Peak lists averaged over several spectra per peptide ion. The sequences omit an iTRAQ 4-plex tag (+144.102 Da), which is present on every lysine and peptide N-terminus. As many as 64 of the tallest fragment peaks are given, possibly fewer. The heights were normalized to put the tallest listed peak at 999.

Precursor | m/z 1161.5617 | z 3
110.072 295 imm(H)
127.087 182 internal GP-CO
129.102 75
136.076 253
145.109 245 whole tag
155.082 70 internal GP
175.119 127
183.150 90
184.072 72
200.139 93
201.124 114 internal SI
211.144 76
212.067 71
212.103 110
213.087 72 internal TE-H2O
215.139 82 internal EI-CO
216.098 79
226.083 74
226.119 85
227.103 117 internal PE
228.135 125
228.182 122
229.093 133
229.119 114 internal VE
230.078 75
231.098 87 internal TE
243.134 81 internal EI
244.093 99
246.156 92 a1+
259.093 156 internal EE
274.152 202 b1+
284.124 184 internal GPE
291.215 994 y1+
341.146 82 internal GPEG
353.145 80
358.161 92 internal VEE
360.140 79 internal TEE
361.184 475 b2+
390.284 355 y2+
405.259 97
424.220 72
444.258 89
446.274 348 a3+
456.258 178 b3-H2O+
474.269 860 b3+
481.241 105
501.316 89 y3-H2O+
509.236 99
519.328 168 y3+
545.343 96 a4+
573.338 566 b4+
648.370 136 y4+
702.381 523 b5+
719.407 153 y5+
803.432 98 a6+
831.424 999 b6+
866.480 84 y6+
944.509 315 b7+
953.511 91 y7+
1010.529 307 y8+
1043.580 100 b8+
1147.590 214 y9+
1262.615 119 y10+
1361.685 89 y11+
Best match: ESIVEEIVGPEGS[+79.9663]VTEEIVDHGSFAEEVK, 0.70; or ESIVEEIVGPEGSVT[+79.9663]EEIVDHGSFAEEVK, 0.25
The peaks do not settle the modification site.

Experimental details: The sample under study is from Plasmodium falciparum. Fragment ions were generated by HCD.